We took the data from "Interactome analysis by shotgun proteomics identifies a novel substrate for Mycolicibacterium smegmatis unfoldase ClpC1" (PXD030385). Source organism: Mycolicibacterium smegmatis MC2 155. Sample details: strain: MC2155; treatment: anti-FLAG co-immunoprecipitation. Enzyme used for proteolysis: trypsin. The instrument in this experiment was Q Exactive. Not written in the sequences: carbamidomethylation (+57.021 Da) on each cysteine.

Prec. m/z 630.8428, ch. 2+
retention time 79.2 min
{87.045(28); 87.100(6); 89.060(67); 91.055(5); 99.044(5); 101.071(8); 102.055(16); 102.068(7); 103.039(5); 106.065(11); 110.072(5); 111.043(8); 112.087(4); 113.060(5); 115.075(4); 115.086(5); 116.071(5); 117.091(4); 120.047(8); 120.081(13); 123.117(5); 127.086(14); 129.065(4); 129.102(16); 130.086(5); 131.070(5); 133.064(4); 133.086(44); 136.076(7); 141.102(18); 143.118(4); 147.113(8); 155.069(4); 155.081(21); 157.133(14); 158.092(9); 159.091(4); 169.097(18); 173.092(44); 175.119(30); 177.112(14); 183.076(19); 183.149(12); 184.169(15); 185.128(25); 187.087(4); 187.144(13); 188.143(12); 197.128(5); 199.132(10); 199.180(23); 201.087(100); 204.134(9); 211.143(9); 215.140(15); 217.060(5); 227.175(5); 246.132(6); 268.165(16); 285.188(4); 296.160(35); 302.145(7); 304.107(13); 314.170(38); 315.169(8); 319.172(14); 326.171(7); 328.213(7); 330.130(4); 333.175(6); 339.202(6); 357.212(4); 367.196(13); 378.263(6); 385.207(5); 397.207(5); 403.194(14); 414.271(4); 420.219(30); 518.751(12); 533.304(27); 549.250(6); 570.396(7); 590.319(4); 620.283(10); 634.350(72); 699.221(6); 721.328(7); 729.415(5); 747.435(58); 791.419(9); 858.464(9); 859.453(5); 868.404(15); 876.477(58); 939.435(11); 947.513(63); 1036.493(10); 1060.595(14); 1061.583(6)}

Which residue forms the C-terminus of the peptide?
Arginine, written R.

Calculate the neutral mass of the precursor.
M = (m/z − 1.00728) × 2 = 1259.671 Da.

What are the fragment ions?
a1 at 102.055, imm. R-17 at 112.087, internal-AL-28 at 157.133, y1-17 at 158.092, a2 at 173.092, y1 at 175.119, b2-18 at 183.076, internal-AL at 185.128, internal-LT-28 at 187.144, internal-LT-18 at 197.128, b2 at 201.087, internal-LT at 215.140, b3-18 at 296.160, y3-17 at 302.145, b3 at 314.170, y3 at 319.172, a4 at 357.212, b4-18 at 367.196, b4 at 385.207, y4-17 at 403.194, y4 at 420.219, y5 at 533.304, y6 at 634.350, y7 at 747.435, y8-18 at 858.464, y8-17 at 859.453, y8 at 876.477, y9 at 947.513, y10 at 1060.595

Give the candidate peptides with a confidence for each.
#1 EALAELTITGSR 0.99

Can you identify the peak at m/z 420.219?
The ion y4 accounts for m/z 420.219: the last 4 residues (TGSR), charge 1+.

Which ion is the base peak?
That's b2 at m/z 201.087, in other words the first 2 residues (EA), charge 1+.